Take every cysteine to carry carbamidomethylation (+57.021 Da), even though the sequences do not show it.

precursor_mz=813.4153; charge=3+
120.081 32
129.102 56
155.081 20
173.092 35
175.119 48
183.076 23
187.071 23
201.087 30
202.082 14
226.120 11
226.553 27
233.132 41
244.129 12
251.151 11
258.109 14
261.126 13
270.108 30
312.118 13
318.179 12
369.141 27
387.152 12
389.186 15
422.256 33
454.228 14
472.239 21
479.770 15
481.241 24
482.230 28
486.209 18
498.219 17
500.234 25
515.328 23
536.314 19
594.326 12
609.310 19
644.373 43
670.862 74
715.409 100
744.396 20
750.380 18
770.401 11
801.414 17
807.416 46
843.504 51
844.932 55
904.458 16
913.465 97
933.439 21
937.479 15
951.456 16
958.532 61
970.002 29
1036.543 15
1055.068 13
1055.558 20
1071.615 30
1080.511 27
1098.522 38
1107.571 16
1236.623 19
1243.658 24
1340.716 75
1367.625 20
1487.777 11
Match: EAEGLIHSNFPGDLDKAEQIVR (medium) or EAEGLIHSNFPGDLDKAEQLVR (very low)
The I/L forms fit the peaks equally well.
Ion assignments, assuming the first: 120.081 = imm. F, 155.081 = int PG, 173.092 = a2, 175.119 = y1, 183.076 = b2-H2O, 187.071 = int EG, 201.087 = b2, 202.082 = int SN, 244.129 = int DK, 251.151 = int IH, 258.109 = int EQ, 270.108 = int PGD, 312.118 = b3-H2O, 369.141 = b4-H2O, 387.152 = b4, 422.256 = y7²⁺, 472.239 = a5, 479.770 = y8²⁺, 486.209 = int HSNF, 498.219 = int PGDLD, 500.234 = b5, 515.328 = y4, 536.314 = y9²⁺, 644.373 = y5, 670.862 = y12²⁺, 715.409 = y6, 744.396 = y13²⁺, 750.380 = b7, 770.401 = y21³⁺, 801.414 = y14²⁺, 807.416 = precursor-H2O³⁺, 843.504 = y7, 844.932 = y15²⁺, 904.458 = y16-H2O²⁺, 913.465 = y16²⁺, 933.439 = b9-H2O, 951.456 = b9, 958.532 = y8, 970.002 = y17²⁺, 1055.068 = y19²⁺, 1071.615 = y9, 1080.511 = b10-H2O, 1098.522 = b10, 1243.658 = y11, 1340.716 = y12, 1367.625 = b13, 1487.777 = y13
Another precursor seems to contribute: M[Oxidation]LQEAVDNLIYNGK, 2+, precursor 812.41. Ions: 261.126 = b2, 318.179 = y3, 389.186 = b3, 481.241 = y4, 594.326 = y5

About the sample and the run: Organism(s): Fervidobacterium pennivorans DSM 9078. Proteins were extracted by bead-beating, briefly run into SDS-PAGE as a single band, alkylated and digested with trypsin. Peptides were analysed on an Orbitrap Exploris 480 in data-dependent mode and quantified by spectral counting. The enzyme used for digestion was trypsin. Acquired on Orbitrap Exploris 480.